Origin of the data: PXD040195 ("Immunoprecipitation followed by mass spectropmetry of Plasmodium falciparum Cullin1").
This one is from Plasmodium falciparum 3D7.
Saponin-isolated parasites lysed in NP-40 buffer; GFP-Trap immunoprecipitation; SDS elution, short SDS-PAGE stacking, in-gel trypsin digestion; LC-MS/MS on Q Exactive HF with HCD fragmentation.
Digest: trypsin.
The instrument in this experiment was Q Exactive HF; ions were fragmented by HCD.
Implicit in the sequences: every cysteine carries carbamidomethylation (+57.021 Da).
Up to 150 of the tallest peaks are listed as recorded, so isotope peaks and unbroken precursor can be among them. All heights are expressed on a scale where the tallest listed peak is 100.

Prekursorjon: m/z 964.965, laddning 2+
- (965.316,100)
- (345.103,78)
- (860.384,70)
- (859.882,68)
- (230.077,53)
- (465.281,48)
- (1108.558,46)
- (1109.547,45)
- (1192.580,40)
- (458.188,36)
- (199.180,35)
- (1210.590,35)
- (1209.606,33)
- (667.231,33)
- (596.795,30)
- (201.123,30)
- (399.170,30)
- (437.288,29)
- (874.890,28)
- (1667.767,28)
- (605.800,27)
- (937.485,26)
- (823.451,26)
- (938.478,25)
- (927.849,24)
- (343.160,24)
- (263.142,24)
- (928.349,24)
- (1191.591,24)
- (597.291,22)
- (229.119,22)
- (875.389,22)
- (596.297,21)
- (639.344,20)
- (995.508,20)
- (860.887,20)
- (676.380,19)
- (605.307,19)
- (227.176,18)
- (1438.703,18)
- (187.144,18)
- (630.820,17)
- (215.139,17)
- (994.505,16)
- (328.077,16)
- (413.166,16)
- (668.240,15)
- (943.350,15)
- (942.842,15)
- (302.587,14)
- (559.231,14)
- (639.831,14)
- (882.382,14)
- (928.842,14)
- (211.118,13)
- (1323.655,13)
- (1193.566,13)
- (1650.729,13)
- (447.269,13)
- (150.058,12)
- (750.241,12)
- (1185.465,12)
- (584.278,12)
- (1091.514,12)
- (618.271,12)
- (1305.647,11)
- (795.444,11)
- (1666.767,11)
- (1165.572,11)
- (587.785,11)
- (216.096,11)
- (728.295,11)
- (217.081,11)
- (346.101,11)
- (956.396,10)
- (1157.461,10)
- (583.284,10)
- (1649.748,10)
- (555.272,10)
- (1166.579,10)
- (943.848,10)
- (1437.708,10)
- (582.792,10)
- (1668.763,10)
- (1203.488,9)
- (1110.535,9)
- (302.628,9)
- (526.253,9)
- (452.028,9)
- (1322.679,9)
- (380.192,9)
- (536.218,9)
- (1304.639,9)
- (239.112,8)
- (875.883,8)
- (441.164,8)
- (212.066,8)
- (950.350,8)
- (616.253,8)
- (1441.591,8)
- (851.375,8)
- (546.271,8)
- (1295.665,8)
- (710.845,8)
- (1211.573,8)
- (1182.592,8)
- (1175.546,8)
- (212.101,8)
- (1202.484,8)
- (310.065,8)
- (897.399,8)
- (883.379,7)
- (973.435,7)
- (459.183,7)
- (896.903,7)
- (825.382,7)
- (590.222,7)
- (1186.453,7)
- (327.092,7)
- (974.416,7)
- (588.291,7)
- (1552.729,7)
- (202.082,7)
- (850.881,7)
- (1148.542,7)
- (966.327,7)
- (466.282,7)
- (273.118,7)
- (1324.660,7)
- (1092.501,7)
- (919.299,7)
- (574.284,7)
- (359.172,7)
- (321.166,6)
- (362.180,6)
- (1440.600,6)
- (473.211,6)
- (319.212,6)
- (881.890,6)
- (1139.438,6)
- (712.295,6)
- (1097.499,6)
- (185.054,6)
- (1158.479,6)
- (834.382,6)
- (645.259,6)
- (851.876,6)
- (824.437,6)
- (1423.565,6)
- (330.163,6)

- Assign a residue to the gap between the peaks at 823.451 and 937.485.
  The two peaks differ by 114.034; this matches asparagine (N), residue mass 114.043.

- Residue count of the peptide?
  Peptide length = 17 residues.

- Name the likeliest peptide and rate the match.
  #1 IITHPNFNGNTLDNDIM: 99%

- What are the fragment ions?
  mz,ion
150.058,y1
263.142,y2
227.176,b2
465.281,b4
676.380,b6
823.451,b7
937.485,b8
994.505,b9
1108.558,b10
1209.606,b11
605.307,b11^2
1322.679,b12
1437.708,b13
1666.767,b15
590.222,y5-NH3
974.416,y9-H2O
447.269,b4-H2O
1091.514,b10-NH3
546.271,b10-NH3^2
1191.591,b11-H2O
1192.580,b11-NH3
596.297,b11-H2O^2
596.795,b11-NH3^2
1305.647,b12-NH3
710.845,b13-NH3^2
1649.748,b15-NH3
825.382,b15-NH3^2
199.180,a2
437.288,a4
273.118,internal GNT
330.163,internal TLD
343.160,internal LDN
345.103,internal DND
359.172,internal PNF
458.188,internal LDND
473.211,internal PNFN
466.282,b4+i
597.291,b11-NH3^2+i
995.508,b9+i

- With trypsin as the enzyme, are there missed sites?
  No missed cleavages.